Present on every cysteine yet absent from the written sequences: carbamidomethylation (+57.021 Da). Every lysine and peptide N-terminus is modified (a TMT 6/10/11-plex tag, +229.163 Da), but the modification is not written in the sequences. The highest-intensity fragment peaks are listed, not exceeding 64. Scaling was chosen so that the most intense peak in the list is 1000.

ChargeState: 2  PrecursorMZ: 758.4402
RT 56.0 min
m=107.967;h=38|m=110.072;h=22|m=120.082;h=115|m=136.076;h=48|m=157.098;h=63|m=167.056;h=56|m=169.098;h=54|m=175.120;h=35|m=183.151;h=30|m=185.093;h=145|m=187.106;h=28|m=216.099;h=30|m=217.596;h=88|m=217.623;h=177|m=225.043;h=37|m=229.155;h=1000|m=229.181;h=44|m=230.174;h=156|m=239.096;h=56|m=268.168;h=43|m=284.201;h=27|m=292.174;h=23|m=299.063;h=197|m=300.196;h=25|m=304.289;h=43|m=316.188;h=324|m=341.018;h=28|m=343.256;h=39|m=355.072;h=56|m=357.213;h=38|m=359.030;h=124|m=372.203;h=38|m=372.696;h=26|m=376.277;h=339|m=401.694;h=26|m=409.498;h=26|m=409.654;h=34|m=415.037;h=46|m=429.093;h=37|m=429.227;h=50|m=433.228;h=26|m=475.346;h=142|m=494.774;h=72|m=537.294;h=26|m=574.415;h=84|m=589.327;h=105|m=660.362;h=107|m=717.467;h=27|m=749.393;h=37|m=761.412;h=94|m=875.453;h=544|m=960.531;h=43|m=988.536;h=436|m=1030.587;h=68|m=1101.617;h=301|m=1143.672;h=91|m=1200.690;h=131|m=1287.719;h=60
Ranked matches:
* IMDATNILVSPL | 0.99
Elemental formula: C65[13C]4H119N14[15N]O20S
Calculated mass: 1514.8581 Da
Precursor mass error: +5.1 ppm
Share of listed intensity explained: 56%
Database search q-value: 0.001
Source protein: Signal transducer and activator of transcription 3 (Stat3, P52631)
Location: 659-670
Taxon: Rattus norvegicus
Termini: one end was not made by the enzyme
Residues whose order the peaks leave open: M2-D3, P11-L12
Annotation: y2+ = 229.155 | b6+ = 875.453 | b7+ = 988.536 | y3+ = 316.188 | b8+ = 1101.617 | int SP = 185.093 | b9+ = 1200.690 | b4+ = 660.362 | b3+ = 589.327 | b5+ = 761.412 | int SP-CO = 157.098 | b10+ = 1287.719 | int VS-H2O = 169.098 | b1+ = 343.256 | int TN = 216.099 | int VS = 187.106

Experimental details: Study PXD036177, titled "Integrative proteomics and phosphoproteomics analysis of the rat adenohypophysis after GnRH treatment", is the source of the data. The material is from Rattus norvegicus. Digestion protease: trypsin. Fragmentation by HCD; spectra measured on Q Exactive HF.